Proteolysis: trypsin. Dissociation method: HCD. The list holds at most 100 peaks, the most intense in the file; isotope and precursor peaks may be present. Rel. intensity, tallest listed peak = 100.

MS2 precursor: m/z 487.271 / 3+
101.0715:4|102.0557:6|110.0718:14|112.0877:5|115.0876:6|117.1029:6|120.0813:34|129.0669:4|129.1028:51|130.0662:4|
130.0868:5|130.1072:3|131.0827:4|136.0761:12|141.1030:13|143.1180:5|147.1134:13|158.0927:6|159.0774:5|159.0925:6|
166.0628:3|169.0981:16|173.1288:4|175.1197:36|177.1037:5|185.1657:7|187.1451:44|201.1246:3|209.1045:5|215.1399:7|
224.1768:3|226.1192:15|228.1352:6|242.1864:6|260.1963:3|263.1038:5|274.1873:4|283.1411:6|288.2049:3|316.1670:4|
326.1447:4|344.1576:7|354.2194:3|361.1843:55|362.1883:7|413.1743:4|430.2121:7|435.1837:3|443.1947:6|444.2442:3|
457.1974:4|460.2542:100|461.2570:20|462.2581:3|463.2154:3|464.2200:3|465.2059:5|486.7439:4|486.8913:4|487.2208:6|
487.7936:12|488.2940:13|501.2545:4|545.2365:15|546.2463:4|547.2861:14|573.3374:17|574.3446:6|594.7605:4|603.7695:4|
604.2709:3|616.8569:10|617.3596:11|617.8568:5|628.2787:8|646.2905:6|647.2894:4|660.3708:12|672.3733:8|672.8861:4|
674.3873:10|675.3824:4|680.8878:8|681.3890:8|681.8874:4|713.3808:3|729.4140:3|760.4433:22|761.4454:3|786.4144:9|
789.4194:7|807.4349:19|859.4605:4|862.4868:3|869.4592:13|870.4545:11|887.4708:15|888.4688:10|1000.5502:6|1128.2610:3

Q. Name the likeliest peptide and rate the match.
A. KLPQGFDTIVGER
Probability: 99%

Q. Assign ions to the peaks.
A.
101.07	imm Q
102.06	imm E
112.09	imm R-NH3
120.08	imm F
158.09	y_1-NH3
175.12	y_1
224.18	b_2-H2O
242.19	b_2
283.14	int(PQG)
344.16	y_3-NH3
361.18	y_3
362.19	y_3 isotope
430.21	int(PQGF)
460.25	y_4
461.26	y_4 isotope
462.26	y_4 2nd isotope
545.24	int(PQGFD)
573.34	y_5
574.34	y_5 isotope
646.29	int(PQGFDT)
647.29	int(PQGFDT) isotope
674.39	y_6
786.41	b_7
789.42	y_7
869.46	b_8-H2O
887.47	b_8
888.47	b_8 isotope
1000.55	b_9

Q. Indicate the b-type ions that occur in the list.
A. b2, b7, b8 and b9.

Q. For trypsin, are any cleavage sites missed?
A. 1, C-terminal to K1.

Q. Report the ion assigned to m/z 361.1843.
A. Peak at m/z 361.1843, assigned y_3: the last 3 residues (GER), charge 1+.

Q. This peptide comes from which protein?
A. Iron-sulfur clusters transporter ATM1, mitochondrial (ATM1, P40416), residues 557 to 569.